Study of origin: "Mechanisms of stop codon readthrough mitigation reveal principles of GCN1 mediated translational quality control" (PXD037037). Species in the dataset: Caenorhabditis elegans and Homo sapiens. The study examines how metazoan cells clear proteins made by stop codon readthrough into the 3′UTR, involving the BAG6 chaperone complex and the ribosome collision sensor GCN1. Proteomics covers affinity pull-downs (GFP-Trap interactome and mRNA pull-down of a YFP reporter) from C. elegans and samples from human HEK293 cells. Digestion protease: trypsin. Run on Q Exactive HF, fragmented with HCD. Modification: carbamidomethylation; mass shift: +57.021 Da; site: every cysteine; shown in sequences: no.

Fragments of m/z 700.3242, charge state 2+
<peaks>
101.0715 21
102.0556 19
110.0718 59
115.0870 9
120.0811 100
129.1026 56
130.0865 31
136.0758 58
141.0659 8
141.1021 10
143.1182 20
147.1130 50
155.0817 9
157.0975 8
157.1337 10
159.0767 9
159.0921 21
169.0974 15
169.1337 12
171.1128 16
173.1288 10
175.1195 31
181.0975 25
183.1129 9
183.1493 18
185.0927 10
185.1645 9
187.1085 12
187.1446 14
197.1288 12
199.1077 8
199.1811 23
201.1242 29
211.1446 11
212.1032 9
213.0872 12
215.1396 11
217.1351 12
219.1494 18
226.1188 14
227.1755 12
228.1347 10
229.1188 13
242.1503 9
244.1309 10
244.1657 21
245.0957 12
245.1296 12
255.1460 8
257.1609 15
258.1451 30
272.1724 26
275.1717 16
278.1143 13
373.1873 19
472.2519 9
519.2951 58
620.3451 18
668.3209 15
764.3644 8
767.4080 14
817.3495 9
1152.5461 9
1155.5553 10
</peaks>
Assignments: [(147.1130, "y(1)"), (275.1717, "y(2)"), (519.2951, "y(4)"), (620.3451, "y(5)"), (767.4080, "y(6)"), (1155.5553, "y(9)"), (245.0957, "b(2)"), (129.1026, "y(1)-H2O"), (130.0865, "y(1)-NH3"), (257.1609, "y(2)-H2O"), (258.1451, "y(2)-NH3"), (181.0975, "b(2)-CH4SO"), (817.3495, "b(7)-CH4SO"), (668.3209, "parent-CH4SO++"), (373.1873, "internal PFQ"), (101.0715, "imm(Q)"), (120.0811, "imm(F)"), (159.0921, "imm(W)")]
Ranking:
#1 M(+15.99)PDSWFTPFQK (confidence 90%)
#2 MP(+15.99)DSWFTPFQK (confidence 10%)
The site of the modification is ambiguous.
PTMs: oxidation on M1
Elemental formula: C66H90N14O18S
Calculated monoisotopic mass: 1398.6278 Da
Error: +4.3 ppm
Matched intensity: 43%
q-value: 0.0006
Organism: Caenorhabditis elegans
Observed mass: 1398.634 Da
Residues whose order the peaks leave open: M1-P2, D3-W5, P8-F9